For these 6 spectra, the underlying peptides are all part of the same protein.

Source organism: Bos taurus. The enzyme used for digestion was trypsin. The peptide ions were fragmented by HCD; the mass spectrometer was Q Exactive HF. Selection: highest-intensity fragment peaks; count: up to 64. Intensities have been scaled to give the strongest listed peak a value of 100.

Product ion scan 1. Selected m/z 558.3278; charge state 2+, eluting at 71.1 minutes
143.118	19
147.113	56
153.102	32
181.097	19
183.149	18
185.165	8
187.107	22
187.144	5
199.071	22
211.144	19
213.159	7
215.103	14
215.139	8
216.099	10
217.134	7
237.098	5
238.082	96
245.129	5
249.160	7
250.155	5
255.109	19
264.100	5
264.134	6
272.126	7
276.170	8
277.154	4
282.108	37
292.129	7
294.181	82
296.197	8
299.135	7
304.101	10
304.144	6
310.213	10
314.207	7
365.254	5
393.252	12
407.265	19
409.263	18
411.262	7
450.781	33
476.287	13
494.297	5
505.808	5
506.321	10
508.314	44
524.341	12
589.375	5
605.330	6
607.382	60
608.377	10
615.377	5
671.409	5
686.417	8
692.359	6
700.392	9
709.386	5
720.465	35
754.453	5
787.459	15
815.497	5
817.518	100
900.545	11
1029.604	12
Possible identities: {"SQT[-18.0106]PLVTLFK": "90%"}
Ions assigned: 817.518 -> y7, 294.181 -> y2, 607.382 -> y5, 147.113 -> y1, 508.314 -> y4, 282.108 -> b3-NH3, 720.465 -> y6, 450.781 -> y8++, 153.102 -> int. T[-18.0106]P-CO, 199.071 -> b2-NH3, 407.265 -> y3, 211.144 -> int. PL, 181.097 -> int. T[-18.0106]P, 183.149 -> int. PL-CO, 409.263 -> y7++, 393.252 -> int. T[-18.0106]PLV, 524.341 -> int. PLVTL, 216.099 -> b2, 310.213 -> int. PLV, 296.197 -> int. LVT-H2O, 215.139 -> int. TL, 276.170 -> y2-H2O, 185.165 -> int. LV-CO, 314.207 -> int. LVT, 213.159 -> int. LV, 411.262 -> int. PLVT, 299.135 -> b3, 692.359 -> b7-NH3, 505.808 -> y9-H2O++, 671.409 -> int. PLVTLF, 709.386 -> b7, 187.144 -> int. TL-CO, 589.375 -> y5-H2O, 277.154 -> y2-NH3

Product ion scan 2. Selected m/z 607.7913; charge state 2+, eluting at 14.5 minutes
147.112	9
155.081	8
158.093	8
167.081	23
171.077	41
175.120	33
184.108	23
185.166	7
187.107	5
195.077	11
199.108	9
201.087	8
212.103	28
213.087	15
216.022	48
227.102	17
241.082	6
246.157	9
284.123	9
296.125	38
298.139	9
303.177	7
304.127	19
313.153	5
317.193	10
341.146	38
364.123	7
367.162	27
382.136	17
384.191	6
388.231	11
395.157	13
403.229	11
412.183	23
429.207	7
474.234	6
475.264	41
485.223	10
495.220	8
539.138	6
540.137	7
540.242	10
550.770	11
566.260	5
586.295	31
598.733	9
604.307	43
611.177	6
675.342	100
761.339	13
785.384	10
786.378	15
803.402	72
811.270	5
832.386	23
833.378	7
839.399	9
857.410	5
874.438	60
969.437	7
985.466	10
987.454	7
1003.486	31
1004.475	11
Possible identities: {"[+57.0215]-GPEAQAESAAAR": "85%"}
Ions assigned: 675.342 -> y7, 803.402 -> y8, 874.438 -> y9, 604.307 -> y6, 475.264 -> y5, 341.146 -> b3, 175.120 -> y1, 586.295 -> y6-H2O, 1003.486 -> y10, 212.103 -> b2, 412.183 -> b4, 184.108 -> a2, 227.102 -> int. PE, 786.378 -> y8-NH3, 388.231 -> y4, 550.770 -> y11++, 540.242 -> b5, 985.466 -> y10-H2O, 317.193 -> y3, 785.384 -> y8-H2O, 246.157 -> y2, 199.108 -> int. PE-CO, 298.139 -> int. PEA, 201.087 -> int. EA, 158.093 -> y1-NH3, 969.437 -> b10, 429.207 -> y9-NH3++, 384.191 -> a4, 857.410 -> y9-NH3, 313.153 -> a3

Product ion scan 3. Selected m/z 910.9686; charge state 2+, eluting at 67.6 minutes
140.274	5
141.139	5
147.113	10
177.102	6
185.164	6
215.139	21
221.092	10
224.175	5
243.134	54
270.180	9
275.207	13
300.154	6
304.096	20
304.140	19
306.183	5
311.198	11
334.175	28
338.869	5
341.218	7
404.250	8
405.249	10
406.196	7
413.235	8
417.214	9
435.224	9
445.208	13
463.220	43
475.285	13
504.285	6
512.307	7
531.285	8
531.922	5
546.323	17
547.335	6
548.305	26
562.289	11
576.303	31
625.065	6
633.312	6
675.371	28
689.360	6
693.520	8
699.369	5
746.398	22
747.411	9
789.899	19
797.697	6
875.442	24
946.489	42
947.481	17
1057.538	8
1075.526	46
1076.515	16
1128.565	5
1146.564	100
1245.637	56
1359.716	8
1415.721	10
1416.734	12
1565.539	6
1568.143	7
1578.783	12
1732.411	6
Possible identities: {"LEYGLVAEAEAEAAEKK": "99%"}
Ions assigned: 1146.564 -> b11, 1245.637 -> y12, 243.134 -> b2, 1075.526 -> b10, 463.220 -> b4, 946.489 -> b9, 576.303 -> b5, 334.175 -> int. YGL, 675.371 -> b6, 548.305 -> a5, 875.442 -> b8, 746.398 -> b7, 215.139 -> a2, 789.899 -> y15++, 546.323 -> y5, 275.207 -> y2, 475.285 -> y4, 445.208 -> b4-H2O, 1578.783 -> y15, 1416.734 -> y14 iso1, 221.092 -> int. YG, 147.113 -> y1, 1415.721 -> y14, 270.180 -> int. GLV, 435.224 -> a4, 413.235 -> int. LVAE, 404.250 -> y3, 406.196 -> b3, 341.218 -> int. GLVA, 300.154 -> int. VAE, 1128.565 -> b11-H2O, 699.369 -> y14-H2O++

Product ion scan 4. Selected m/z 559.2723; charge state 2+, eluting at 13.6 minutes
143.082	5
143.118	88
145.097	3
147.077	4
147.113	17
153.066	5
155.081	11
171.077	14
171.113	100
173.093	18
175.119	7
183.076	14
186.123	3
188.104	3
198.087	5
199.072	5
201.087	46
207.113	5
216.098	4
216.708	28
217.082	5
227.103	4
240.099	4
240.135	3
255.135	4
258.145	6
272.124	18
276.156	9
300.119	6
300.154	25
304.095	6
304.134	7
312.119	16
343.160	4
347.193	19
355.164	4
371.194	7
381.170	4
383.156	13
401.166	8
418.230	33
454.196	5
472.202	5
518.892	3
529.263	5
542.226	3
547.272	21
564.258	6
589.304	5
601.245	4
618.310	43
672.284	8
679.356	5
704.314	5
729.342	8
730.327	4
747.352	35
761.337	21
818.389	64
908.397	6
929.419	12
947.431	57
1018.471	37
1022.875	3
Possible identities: {"VAEAEAEAAEK": "99%"}
Ions assigned: 171.113 -> b2, 143.118 -> a2, 818.389 -> y8, 947.431 -> y9, 201.087 -> int. AE, 618.310 -> y6, 1018.471 -> y10, 747.352 -> y7, 418.230 -> y4, 300.154 -> b3, 547.272 -> y5, 347.193 -> y3, 272.124 -> int. AEA, 173.093 -> int. AE-CO, 147.113 -> y1, 183.076 -> int. AE-H2O, 929.419 -> y9-H2O, 276.156 -> y2, 729.342 -> y7-H2O, 401.166 -> int. AEAE, 371.194 -> b4, 258.145 -> y2-H2O, 143.082 -> int. AA, 529.263 -> y5-H2O, 343.160 -> int. AEAA, 730.327 -> y7-NH3

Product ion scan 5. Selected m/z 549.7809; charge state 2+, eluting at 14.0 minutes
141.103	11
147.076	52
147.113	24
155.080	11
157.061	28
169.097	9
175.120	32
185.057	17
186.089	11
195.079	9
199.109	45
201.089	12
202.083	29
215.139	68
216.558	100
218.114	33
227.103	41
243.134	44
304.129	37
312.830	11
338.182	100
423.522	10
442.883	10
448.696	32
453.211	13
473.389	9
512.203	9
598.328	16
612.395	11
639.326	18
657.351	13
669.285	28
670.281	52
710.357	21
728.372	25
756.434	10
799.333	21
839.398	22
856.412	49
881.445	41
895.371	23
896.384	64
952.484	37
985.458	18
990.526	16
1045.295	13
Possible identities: {"LEQARGPEAQ": "99%"}
Ions assigned: 215.139 -> a2, 147.076 -> y1, 856.412 -> y8, 243.134 -> b2, 881.445 -> b8, 952.484 -> b9, 218.114 -> y2, 728.372 -> y7, 839.398 -> y8-NH3, 710.357 -> y7-H2O, 639.326 -> y6-H2O, 985.458 -> y9, 598.328 -> b5, 201.089 -> y2-NH3

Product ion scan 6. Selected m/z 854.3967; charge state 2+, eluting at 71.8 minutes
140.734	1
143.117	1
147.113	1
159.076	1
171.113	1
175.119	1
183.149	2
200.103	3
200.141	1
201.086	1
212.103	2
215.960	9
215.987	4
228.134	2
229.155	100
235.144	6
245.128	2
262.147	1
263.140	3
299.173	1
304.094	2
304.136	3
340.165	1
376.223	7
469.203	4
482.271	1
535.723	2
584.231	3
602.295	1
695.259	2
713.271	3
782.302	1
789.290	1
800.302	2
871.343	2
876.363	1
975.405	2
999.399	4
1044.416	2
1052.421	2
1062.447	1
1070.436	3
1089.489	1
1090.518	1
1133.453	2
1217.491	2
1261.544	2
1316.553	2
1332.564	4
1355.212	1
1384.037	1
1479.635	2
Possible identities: {"VYPNGAEDESAQAFPL": "99%"}
Ions assigned: 229.155 -> y2, 376.223 -> y3, 235.144 -> a2, 1332.564 -> b13, 469.203 -> int. PNGAE, 584.231 -> int. PNGAED, 263.140 -> b2, 200.103 -> int. AQ, 212.103 -> int. PN, 1479.635 -> b14, 245.128 -> b2-H2O, 1261.544 -> b12, 1133.453 -> b11, 1044.416 -> b10-H2O, 975.405 -> b9, 201.086 -> int. AE, 1089.489 -> y10-NH3, 1062.447 -> b10, 602.295 -> b6, 159.076 -> int. SA

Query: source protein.
Pro-opiomelanocortin (POMC, P01190).

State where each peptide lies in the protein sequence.
VYPNGAEDESAQAFPL (153-168), LEQARGPEAQ (179-188), GPEAQAESAAAR (184-195), LEYGLVAEAEAEAAEKK (198-214), VAEAEAEAAEK (203-213), SQTPLVTLFK (244-253).

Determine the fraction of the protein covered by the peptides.
60 out of 265 residues (23%).